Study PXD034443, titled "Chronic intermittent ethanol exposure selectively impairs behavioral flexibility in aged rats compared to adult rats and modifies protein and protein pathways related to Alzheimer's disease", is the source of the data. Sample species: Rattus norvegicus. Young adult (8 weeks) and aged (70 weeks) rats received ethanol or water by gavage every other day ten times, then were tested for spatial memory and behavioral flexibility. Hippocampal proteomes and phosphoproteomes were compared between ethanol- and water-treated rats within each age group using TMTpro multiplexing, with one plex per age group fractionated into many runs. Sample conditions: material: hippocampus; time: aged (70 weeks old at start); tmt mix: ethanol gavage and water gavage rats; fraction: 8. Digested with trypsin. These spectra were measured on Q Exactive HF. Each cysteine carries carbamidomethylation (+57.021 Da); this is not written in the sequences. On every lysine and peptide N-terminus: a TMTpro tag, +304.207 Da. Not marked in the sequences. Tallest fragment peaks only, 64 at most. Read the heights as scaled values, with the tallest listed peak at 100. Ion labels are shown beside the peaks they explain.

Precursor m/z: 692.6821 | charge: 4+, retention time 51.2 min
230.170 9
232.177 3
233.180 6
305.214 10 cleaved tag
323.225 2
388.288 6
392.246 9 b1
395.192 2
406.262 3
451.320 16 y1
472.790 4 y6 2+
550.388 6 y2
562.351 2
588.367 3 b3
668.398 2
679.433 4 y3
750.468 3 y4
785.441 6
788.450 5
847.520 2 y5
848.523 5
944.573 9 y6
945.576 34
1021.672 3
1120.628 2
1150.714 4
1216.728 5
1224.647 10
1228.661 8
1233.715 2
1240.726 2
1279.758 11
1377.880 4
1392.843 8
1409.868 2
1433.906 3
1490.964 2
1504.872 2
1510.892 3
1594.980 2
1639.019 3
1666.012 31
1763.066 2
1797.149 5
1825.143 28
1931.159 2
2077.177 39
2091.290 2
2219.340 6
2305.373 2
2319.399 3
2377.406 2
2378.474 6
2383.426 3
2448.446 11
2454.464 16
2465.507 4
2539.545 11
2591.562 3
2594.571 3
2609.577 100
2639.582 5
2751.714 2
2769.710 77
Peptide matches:
1. SPVKEEIKPPAEVK [90%]
PTMs: only the fixed ones | Formula: C102[13C]28H219N21[15N]8O34 | Calculated monoisotopic mass: 2766.7001 Da | Mass error: -0.3 ppm | Backbone bonds with an ion: 8 of 13 | Source protein: Neurofilament heavy polypeptide (Nefh, P16884) | Position in protein: 788-801 | Protein's organism: Rattus norvegicus | Observed mass: 2766.699 Da